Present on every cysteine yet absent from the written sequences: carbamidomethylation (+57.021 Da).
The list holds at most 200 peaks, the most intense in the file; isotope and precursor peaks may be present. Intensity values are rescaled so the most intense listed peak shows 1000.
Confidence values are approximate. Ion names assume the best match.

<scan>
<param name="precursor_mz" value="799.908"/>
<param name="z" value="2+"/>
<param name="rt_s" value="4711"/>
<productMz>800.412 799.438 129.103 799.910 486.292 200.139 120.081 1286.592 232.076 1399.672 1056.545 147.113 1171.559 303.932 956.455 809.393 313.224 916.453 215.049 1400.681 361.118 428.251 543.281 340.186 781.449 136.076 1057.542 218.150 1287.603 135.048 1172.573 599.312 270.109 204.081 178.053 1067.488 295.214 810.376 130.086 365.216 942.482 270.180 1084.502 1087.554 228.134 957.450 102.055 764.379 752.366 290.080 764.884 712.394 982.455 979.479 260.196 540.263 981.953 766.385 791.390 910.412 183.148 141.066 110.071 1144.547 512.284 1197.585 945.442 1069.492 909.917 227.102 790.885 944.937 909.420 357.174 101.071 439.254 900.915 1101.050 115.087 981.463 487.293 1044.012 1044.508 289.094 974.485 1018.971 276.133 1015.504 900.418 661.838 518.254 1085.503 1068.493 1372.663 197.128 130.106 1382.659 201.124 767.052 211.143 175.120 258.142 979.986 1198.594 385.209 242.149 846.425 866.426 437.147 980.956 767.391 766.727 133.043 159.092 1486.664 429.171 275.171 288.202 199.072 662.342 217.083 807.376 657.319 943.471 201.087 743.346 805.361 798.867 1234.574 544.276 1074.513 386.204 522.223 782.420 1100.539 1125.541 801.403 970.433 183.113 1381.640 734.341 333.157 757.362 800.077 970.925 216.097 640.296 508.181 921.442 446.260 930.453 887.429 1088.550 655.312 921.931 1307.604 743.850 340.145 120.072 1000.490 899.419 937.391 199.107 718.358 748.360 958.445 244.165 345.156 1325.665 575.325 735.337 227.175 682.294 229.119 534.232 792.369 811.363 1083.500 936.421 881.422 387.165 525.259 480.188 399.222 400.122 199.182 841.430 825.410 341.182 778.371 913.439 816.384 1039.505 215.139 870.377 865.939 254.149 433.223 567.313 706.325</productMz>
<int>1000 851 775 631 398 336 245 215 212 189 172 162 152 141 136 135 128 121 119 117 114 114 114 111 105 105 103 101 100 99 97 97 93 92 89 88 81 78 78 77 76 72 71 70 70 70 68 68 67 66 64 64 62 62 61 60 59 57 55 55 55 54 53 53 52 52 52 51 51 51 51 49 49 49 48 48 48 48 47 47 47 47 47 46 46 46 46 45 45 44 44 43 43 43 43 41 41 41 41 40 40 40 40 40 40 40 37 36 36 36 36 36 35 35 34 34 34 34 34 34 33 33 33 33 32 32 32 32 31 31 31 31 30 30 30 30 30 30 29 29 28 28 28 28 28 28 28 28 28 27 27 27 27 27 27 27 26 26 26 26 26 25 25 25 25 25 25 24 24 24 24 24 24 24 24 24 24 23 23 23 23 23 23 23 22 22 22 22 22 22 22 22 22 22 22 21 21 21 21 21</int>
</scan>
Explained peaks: y1 = 147.11, y2 = 218.15, y3 = 365.22, y4 = 512.28, y5 = 599.31, y6 = 712.39, y7 = 841.43, y8 = 942.48, y9 = 1056.55, y10 = 1171.56, y11 = 1286.59, y12 = 1399.67, y13++ = 764.38, b2 = 200.14, b3 = 313.22, b4 = 428.25, b5 = 543.28, b6 = 657.32, b9 = 1000.49, b10++ = 544.28, b11 = 1234.57, b12 = 1381.64, y1-H2O = 129.10, y1-NH3 = 130.09, y2-NH3 = 201.12, y9-NH3 = 1039.51, y12-NH3 = 1382.66, b2-NH3 = 183.11, b3-H2O = 295.21, b5-H2O = 525.26, b6-NH3 = 640.30, b8-NH3 = 870.38, parent-H2O++ = 790.89, parent-NH3++ = 791.39, parent++ = 799.91, E immonium = 102.06, F immonium = 120.08, y1-H2O iso1 = 130.11, y13++ iso1 = 764.88, parent++ iso1 = 800.41, y9 iso1 = 1057.54, y10 iso1 = 1172.57, y11 iso1 = 1287.60, y12 iso1 = 1400.68
Top candidate: AKLDN[Deamidated]NTELSFFAK [95%]
PTMs: deamidation on N5
Chemical formula: C72H111N17O24
Theoretical neutral mass: 1597.7988 Da
Cleavages seen: 13 of 13
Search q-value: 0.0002
Source protein: Isocitrate dehydrogenase [NADP] cytoplasmic (Idh1, O88844)
Taxon: Mus musculus
Measured neutral mass: 1597.801 Da

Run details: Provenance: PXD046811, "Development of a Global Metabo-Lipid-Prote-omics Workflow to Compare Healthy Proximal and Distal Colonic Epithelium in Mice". The sample was sourced from Mus musculus. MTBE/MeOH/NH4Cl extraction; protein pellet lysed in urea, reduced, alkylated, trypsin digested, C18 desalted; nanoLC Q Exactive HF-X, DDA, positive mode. The sample: genotype: wild type; health: healthy. Digest: trypsin. Mass spectrometer: Q Exactive HF-X. Fragmentation method: HCD.